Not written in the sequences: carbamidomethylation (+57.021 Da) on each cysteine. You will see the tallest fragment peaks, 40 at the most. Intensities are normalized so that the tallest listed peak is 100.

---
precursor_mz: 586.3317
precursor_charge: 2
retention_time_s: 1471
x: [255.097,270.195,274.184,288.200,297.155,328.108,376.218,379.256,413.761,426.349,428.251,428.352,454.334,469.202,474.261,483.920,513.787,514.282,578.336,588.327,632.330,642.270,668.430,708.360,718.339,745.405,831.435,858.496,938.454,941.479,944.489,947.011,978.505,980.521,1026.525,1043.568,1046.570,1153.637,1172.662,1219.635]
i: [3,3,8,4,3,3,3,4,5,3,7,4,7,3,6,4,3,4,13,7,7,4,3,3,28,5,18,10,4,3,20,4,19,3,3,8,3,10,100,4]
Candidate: KVLIVDDDVR (0.90)
Modified residues: none; Elemental formula: C51H90N14O17; Precursor error: -10.2 ppm; Backbone bonds with an ion: 6 of 9; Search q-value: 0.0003; Observed mass: 1170.649 Da; Order not shown by the fragments: V5-D6, V9-R10
Marked peaks: y2 at 274.18, y6 at 718.34, y7 at 831.44, y8 at 944.49, y9 at 1043.57, b4 at 454.33, b6 at 668.43, y9-NH3 at 1026.53, y9-NH3 2+ at 513.79, b9-NH3 at 980.52

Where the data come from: The analysed material came from Flavobacterium johnsoniae. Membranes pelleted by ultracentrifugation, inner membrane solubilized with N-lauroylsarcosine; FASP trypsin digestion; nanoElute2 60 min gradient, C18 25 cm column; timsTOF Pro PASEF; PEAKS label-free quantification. Peptides were produced with trypsin as the protease. The instrument used was timsTOF Pro.